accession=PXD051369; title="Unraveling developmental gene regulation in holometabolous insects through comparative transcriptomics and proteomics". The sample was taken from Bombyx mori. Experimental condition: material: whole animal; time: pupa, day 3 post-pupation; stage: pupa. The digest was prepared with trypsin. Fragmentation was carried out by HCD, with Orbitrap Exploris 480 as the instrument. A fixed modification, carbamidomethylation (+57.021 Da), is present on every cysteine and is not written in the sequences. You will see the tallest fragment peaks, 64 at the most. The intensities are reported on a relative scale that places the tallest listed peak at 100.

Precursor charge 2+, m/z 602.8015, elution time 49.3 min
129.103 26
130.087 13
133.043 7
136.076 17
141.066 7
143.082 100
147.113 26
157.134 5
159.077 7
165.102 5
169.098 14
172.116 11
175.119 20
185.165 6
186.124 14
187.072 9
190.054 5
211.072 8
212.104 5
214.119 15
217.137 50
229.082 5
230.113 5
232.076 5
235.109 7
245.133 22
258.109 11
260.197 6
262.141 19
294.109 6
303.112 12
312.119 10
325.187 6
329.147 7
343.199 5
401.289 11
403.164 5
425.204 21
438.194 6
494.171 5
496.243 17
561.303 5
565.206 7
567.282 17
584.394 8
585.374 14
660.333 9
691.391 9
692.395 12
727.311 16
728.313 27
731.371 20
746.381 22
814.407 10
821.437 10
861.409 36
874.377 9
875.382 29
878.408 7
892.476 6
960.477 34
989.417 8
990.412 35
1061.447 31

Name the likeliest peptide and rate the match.
1. MLVDGQESVAR [0.99]

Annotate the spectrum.
mz,ion
217.14,a2
861.41,y8
960.48,y9
245.13,b2
746.38,y7
175.12,y1
561.30,y5
Probable co-eluting peptide: AAADFCAAYDK, 2+, precursor 601.76. Ions: b2 143.08, y1 147.11, b3 214.12, y2 262.14, b4 329.15, y3 425.20, y4 496.24, y5 567.28, y6 727.31, y7 874.38